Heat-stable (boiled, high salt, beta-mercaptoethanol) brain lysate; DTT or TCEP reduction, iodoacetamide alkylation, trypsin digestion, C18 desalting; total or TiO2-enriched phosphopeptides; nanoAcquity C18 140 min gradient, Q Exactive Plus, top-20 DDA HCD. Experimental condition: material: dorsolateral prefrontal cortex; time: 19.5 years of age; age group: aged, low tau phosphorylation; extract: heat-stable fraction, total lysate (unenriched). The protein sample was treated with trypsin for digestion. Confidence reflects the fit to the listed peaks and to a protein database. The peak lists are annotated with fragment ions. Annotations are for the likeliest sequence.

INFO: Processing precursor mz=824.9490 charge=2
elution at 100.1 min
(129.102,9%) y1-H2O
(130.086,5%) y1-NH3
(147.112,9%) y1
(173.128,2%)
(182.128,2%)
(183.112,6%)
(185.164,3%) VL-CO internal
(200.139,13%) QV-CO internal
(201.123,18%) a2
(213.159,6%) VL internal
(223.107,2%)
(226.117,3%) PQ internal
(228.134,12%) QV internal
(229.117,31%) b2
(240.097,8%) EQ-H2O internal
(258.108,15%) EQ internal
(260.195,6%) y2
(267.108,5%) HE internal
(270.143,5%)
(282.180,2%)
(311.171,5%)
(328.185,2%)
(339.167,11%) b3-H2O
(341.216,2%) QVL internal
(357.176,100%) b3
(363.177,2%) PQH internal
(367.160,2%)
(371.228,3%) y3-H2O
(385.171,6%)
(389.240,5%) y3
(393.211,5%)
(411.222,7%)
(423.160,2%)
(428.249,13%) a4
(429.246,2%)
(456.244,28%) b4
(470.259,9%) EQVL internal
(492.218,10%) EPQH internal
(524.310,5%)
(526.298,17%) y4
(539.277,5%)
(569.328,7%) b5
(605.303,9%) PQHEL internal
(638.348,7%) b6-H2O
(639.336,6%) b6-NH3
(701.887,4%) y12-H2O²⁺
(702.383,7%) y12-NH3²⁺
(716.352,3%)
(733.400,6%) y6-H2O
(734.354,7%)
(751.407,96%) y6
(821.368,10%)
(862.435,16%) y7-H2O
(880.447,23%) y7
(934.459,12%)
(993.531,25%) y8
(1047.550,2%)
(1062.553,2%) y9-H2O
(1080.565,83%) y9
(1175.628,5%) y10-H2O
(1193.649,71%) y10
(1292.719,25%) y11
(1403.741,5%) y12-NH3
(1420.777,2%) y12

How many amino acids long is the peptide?
Residue count: 14.

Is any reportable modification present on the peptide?
Modifications to report: none.

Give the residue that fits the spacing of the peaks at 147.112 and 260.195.
Peak-to-peak difference 113.083; matches leucine or isoleucine (L/I), residue mass 113.084.

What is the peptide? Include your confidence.
VEQVLSLEPQHELK
ID confidence: 0.99
Other possibilities: none in contention

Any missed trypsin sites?
No site was missed.